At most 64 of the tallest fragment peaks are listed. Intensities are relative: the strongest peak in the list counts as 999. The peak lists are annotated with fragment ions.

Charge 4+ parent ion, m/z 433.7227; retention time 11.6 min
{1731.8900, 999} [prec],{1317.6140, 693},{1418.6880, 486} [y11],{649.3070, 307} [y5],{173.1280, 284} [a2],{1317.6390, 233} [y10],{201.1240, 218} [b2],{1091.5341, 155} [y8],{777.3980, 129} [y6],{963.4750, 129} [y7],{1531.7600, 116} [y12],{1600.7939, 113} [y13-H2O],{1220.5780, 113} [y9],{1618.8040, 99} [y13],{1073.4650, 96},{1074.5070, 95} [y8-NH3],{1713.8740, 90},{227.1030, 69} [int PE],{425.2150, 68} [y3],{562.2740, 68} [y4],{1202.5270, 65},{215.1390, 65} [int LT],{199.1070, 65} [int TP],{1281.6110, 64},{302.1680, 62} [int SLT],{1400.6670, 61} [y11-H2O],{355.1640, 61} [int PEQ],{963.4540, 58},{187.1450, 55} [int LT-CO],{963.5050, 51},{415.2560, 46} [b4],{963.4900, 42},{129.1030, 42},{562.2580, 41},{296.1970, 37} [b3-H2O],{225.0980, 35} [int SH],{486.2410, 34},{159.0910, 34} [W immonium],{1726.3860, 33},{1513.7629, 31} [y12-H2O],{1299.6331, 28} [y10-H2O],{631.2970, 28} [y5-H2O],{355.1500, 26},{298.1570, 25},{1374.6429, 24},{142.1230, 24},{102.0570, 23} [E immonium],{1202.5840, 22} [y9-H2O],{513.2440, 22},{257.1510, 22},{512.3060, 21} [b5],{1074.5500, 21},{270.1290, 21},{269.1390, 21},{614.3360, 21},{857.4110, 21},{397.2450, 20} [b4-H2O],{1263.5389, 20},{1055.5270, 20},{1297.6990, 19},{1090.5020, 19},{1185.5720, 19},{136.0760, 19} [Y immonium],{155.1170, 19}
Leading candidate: LSLTPEQWKSHRSY
Assignment confidence: firm, 99%
Other candidates: n/a
Calculated mass: 1730.8740 Da; Explained intensity: 72%; Bonds covered: 11 of 13; Measured neutral mass: 1730.862 Da

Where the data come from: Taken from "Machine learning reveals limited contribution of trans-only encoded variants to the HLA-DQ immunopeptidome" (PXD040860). The sample under study is from Homo sapiens. Recorded for this sample: run type: fraction series; strain: IHW09072; material: HLA-homozygous B lymphoblastoid cells; medium: RPMI with 15% fetal bovine serum and sodium pyruvate; extract: HLA-DQ-bound peptides (SPVL3 antibody affinity eluate); fraction: RP-HPLC fraction 20. Undigested sample; no protease applied. The measurements were made on TripleTOF 5600.